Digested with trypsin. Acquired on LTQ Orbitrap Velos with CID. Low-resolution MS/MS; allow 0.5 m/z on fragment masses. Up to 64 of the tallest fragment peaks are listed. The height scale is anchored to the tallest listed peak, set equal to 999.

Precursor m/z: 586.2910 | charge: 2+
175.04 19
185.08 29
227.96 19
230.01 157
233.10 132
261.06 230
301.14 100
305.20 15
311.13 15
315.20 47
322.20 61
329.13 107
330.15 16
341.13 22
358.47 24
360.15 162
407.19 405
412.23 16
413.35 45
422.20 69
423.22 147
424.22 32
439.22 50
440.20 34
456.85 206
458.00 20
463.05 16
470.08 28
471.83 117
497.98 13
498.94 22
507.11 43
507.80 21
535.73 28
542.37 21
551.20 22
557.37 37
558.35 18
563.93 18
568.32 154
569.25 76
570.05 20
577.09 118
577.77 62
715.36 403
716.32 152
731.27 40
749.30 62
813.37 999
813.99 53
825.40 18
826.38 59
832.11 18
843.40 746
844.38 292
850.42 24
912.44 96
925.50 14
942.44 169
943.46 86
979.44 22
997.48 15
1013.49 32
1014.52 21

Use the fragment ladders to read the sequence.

Converting the precursor at m/z 586.2910 (2+) to neutral mass gives 1170.567 Da.

y ions read from the C-terminal end; the starting point is water plus a proton (19.018):
y2 322.20: +303.18 = a gap consistent with F + R, or M(+15.99) + R
y3 423.22: +101.02 = T
y5 715.36: +292.14 = a gap consistent with E + Y
y6 843.40: +128.04 = K/Q
y7 942.44: +99.04 = V
y8 1013.49: +71.05 = A
What is left from the last y ion to MH+: 158.08 = a gap consistent with A + S, or G + T

b ladder, read from the N-terminal end, beginning with a proton (1.007):
b? 230.01: +229.00 = a gap consistent with D + N, or K/Q + T
b? 329.13: +99.12 = V
b? 749.30: +420.17 = an unassigned stretch
b? 850.42: +101.12 = T
b? 997.48: +147.06 = F
From the last b ion to the whole peptide (MH+, less water): 156.08 = R

These singly charged ions give only part of the sequence: (158.08 Da)AV(K/Q)(292.14 Da)TFR.

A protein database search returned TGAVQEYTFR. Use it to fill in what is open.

- TG: calculated 158.069, observed 158.08
- EY: calculated 292.106, observed 292.14
Peptide mass: 1170.567 Da (calculated).

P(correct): 0.99
Peak annotations:
mz,ion
322.20,y2 +FR
423.22,y3 +T
715.36,y5 +EY
843.40,y6 +Q
422.20,y6 2+
942.44,y7 +V
471.83,y7 2+
1013.49,y8 +A
535.73,y9 2+ +G
230.01,b3 +TGA
329.13,b4 +V
749.30,b7 +QEY
850.42,b8 +T
997.48,b9 +F
825.40,y6-H2O
826.38,y6-NH3
311.13,b4-H2O
439.22,b5-H2O
731.27,b7-H2O
979.44,b9-H2O
301.14,a4
568.32,b6-H2O or y4-H2O
577.09,parent-H2O 2+
424.22,y3 M+1
716.32,y5 M+1
844.38,y6 M+1
943.46,y7 M+1
1014.52,y8 M+1